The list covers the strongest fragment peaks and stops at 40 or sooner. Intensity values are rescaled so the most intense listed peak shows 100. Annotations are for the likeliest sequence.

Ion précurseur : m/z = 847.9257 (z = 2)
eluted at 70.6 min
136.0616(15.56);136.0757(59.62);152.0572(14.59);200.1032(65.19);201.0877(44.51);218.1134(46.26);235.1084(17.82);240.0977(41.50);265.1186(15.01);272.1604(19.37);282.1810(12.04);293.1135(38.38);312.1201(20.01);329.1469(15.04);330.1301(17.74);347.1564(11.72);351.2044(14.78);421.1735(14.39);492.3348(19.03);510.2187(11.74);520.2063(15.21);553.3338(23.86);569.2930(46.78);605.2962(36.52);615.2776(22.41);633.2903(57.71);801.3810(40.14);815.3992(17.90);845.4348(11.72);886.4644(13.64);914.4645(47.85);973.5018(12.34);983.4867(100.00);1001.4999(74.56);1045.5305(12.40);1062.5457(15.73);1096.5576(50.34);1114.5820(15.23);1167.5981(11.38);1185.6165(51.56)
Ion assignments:
- imm(Y), 136.0757
- y2-H2O+, 200.1032
- y2-NH3+, 201.0877
- y2+, 218.1134
- int(AY), 235.1084
- int(YE-CO), 265.1186
- b3+, 272.1604
- int(PAI), 282.1810
- int(YE), 293.1135
- y3-H2O+, 329.1469
- y3-NH3+, 330.1301
- y3+, 347.1564
- int(YEQ), 421.1735
- y4+, 510.2187
- int(PAISLA), 553.3338
- b6-CH4SO+, 569.2930
- a6+, 605.2962
- b6-H2O+, 615.2776
- b6+, 633.2903
- b8+, 801.3810
- a9+, 886.4644
- b9+, 914.4645
- a10+, 973.5018
- b10-H2O+, 983.4867
- b10+, 1001.4999
- y10+, 1062.5457
- b11+, 1114.5820
- b12-H2O+, 1167.5981
- b12+, 1185.6165
Candidates:
* LGTDM[Oxidation]VPAISLAYEQA 99%
Modifications: oxidation on M5
Precursor error: +8.0 ppm
Matched intensity: 80%
Bond coverage: 9 of 15
Protein: Sodium/potassium-transporting ATPase subunit alpha-1 (ATP1A1, P05023)
Position in protein: 812-827
Measured neutral mass: 1693.837 Da
Residues whose order the peaks leave open: L1-T3, D4-V6, P7-A8, Q15-A16

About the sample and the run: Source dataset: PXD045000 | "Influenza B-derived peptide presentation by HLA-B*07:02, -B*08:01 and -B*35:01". Sample source (organism): Homo sapiens. Sample details: strain: C1R.B*35:01; material: B-lymphoblastoid cells; genotype: transfected with HLA-B*35:01; treatment: uninfected; extract: HLA class I peptides immunopurified with W6/32 antibody; fraction: pool 2. The spectra come from peptides that were not subjected to protease digestion. Instrument for these spectra: Q Exactive.